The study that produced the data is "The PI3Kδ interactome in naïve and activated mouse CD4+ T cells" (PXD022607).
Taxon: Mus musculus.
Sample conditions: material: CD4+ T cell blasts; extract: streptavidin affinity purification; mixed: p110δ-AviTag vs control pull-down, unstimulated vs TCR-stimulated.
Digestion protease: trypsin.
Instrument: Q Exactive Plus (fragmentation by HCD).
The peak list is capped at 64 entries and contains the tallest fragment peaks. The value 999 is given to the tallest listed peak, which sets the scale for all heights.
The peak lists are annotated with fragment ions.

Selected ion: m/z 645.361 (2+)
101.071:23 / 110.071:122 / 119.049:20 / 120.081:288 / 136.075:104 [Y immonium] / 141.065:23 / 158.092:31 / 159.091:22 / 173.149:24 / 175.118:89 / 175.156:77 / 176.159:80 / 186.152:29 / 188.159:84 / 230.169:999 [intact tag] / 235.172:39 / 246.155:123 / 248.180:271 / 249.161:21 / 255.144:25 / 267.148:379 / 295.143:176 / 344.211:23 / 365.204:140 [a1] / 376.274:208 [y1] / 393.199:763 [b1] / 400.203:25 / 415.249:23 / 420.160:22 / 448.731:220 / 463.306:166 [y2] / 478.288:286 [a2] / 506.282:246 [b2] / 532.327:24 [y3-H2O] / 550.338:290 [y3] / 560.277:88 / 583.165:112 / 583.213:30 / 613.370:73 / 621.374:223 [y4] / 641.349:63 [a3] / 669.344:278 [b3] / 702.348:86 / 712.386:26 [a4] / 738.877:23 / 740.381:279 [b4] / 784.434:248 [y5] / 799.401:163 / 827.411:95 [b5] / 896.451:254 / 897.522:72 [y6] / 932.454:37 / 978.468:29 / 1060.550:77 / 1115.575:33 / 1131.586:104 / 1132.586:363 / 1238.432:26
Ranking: {"[TMT6plex]-M[Dioxidation]IYASSK[TMT6plex]": 0.90}
Mods: a TMT 6/10/11-plex tag on the N-terminus, dioxidation on M1 and a TMT 6/10/11-plex tag on K7 | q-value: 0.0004